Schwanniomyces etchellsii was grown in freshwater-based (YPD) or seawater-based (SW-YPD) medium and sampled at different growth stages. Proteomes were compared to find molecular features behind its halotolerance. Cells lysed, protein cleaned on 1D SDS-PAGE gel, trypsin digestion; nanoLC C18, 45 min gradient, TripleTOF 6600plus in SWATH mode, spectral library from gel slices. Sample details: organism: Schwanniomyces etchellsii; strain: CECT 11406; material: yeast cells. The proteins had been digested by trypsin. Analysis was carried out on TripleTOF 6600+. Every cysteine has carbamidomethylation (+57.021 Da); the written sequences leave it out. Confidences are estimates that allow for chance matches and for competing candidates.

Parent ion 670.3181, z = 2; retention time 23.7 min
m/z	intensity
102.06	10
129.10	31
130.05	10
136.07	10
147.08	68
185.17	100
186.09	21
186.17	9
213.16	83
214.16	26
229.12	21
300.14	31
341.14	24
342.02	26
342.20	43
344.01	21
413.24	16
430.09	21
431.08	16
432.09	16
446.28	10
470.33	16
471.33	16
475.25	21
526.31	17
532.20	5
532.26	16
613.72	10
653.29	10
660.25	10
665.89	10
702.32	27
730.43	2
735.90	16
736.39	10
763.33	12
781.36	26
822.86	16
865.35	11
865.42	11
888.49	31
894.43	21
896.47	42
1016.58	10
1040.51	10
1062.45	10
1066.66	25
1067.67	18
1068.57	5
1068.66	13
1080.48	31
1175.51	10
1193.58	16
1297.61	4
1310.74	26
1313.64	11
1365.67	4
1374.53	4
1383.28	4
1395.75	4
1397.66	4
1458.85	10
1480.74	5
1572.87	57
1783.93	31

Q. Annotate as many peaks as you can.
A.
y1-NH3	130.05
Y immonium	136.07
y1	147.08
b2	186.09
y4	475.25
b7	702.32
y9	1040.51
b10-H2O	1062.45
b10	1080.48
b11	1193.58

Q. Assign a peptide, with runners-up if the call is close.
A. NANPFTGYSQIQ
Confidence: confident

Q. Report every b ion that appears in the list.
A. b2, b7, b10 and b11.